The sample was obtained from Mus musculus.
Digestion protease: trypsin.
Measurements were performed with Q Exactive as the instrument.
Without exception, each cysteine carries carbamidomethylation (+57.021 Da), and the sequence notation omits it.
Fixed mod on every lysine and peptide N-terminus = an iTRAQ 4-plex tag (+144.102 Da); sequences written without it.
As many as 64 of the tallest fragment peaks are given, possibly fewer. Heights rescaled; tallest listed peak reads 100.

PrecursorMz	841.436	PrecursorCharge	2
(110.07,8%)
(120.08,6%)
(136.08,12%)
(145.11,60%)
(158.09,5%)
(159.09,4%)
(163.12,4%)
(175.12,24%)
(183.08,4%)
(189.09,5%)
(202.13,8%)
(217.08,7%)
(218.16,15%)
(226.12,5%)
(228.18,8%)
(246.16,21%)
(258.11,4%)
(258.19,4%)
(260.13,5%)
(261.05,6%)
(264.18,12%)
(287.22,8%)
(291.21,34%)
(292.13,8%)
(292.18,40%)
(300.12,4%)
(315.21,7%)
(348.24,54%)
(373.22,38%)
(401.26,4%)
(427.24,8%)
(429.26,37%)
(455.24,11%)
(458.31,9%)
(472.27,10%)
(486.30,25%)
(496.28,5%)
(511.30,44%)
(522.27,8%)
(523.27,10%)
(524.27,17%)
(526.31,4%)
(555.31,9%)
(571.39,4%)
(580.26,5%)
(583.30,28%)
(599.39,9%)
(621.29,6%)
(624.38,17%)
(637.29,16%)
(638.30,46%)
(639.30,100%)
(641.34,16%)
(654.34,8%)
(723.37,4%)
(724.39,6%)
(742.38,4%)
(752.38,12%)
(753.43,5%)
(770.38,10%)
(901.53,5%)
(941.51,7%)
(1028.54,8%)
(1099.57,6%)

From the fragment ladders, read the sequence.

In neutral form, the 2+ precursor at m/z 841.436 has a mass of 1680.857 Da.

The y series is read from the C-terminus and starts from water plus a proton (19.018):
y1 291.21: +272.19 = K(+144.10)
y2 348.24: +57.03 = G
y3 511.30: +163.06 = Y
y4 624.38: +113.08 = L/I
y5 753.43: +129.05 = E
y7 941.51: +188.08 = maybe G + M, or S + T; order not shown
y8 1028.54: +87.03 = S
y9 1099.57: +71.03 = A
What is left from the last y ion to MH+: 582.29 = residues left unassigned

b-ion series, N-terminus onward, starting at 1.007 (a proton):
b1 292.18: +291.17 = F with the terminal +144.10
b2 455.24: +163.06 = Y
b3 583.30: +128.06 = Q
b4 654.34: +71.04 = A

Sequence with mass gaps: FYQAS[gap 188.08]ELYGK. Mass does not tell L from I, so L stands for either.

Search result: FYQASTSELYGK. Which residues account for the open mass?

188.08 = TS (calculated 188.080)
Whole peptide: calculated 1680.860 Da, measured 1680.857.

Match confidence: high
Peak assignments: {"y(1)": 291.21, "y(2)": 348.24, "y(3)": 511.30, "y(4)": 624.38, "y(5)": 753.43, "y(7)": 941.51, "y(8)": 1028.54, "y(9)": 1099.57, "b(1)": 292.18, "b(2)": 455.24, "b(3)": 583.30, "b(4)": 654.34, "a(1)": 264.18, "a(2)": 427.24, "a(3)": 555.31, "F immonium": 120.08, "Y immonium": 136.08, "intact tag": 145.11}